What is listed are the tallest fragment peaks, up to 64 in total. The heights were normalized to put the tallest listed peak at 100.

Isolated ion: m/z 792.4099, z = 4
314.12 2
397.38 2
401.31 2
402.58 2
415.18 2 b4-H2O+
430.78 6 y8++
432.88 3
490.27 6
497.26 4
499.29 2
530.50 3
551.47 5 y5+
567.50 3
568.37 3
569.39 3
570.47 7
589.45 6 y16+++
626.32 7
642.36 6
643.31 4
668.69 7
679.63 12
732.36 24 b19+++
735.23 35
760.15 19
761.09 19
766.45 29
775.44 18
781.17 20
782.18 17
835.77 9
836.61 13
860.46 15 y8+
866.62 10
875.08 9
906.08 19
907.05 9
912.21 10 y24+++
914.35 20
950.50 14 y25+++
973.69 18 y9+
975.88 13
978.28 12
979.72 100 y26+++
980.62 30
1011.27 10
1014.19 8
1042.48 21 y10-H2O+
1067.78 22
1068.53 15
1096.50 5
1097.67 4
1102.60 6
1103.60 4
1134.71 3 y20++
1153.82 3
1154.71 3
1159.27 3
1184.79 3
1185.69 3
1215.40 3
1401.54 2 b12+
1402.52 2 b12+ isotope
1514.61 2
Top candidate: TESDDLHTFLLEIK(+4)ETTESLHGDISSLK(+4)
ID confidence: 0.99
Modified residues: a SILAC label on K14 and a SILAC label on K28
Monoisotopic mass: 3165.6169 Da
Precursor mass error: -2.0 ppm
Backbone bonds with an ion: 8 of 27
From protein: Nuclear pore complex protein Nup214 (NUP214, P35658)
Location: 742-769
Taxon: Homo sapiens
Neutral mass: 3165.610 Da
Residues whose order the peaks leave open: T1-E2, D5-T8, F9-E12, I13-S19, H21-D23, I24-K28

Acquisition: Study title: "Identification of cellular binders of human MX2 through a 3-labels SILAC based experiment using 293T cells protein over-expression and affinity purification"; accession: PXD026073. Taxon: Homo sapiens. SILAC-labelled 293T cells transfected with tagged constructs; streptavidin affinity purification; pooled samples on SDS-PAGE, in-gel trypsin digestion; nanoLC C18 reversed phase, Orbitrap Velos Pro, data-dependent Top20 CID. The proteins were cleaved with trypsin. Spectra were acquired on LTQ Orbitrap Velos. Fragment m/z values are accurate only to about 0.5.